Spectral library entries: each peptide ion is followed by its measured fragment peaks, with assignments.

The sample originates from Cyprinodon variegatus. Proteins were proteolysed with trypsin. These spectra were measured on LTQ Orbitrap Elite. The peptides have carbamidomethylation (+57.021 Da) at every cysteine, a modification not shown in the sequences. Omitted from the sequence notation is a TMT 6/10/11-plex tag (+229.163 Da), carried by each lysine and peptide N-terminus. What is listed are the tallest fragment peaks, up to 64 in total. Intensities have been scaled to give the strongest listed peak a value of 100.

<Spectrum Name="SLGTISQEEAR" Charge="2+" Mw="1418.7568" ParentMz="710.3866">
<masses>101.0700 102.0551 112.0872 116.0710 158.0925 173.1497 175.1193 186.1533 216.0981 229.1301 230.1704 241.0822 246.1565 251.2482 253.2419 254.1504 255.2492 255.2616 257.2554 257.2679 258.1092 261.2688 272.1607 289.2075 317.2026 328.1140 341.1822 345.1414 359.1939 375.1990 402.2921 415.2291 429.0896 430.2862 474.1837 487.3080 504.2413 544.3285 560.3607 570.3466 588.3562 632.2997 673.4462 701.4388 719.3328 770.4617 788.4722 832.4182 888.5331 916.5304 933.4714 990.4873 1045.5775 1103.5653 1190.5986 1220.6156 1244.6167 1245.6321 1247.6257 1261.6428 1262.6426 1264.6431 1401.7571 1419.7654</masses>
<heights>5 6 4 4 17 6 52 11 10 10 55 4 47 54 67 6 100 47 34 28 4 26 5 17 36 4 6 6 4 17 12 3 6 9 4 20 6 4 16 7 57 4 10 26 13 10 20 9 4 8 5 23 6 18 23 5 5 10 14 12 39 90 7 93</heights>
<ion>"immonium Q" "immonium E" "immonium R-17" "" "y(1)-17" "" "y(1)" "" "" "y(2)-17" "cleaved tag" "" "y(2)" "" "" "int LGT-18" "" "" "" "" "" "" "int LGT" "a(1)" "b(1)" "" "" "int SQE" "int GTIS" "y(3)" "a(2)" "" "" "b(2)" "int SQEE" "b(3)" "y(4)" "" "a(4)" "b(4)-18" "b(4)" "y(5)" "a(5)" "b(5)" "y(6)" "b(6)-18" "b(6)" "y(7)" "a(7)" "b(7)" "y(8)" "y(9)" "b(8)" "y(10)" "" "" "" "" "" "" "" "" "" "parent"</ion>
</Spectrum>
P(correct): 99%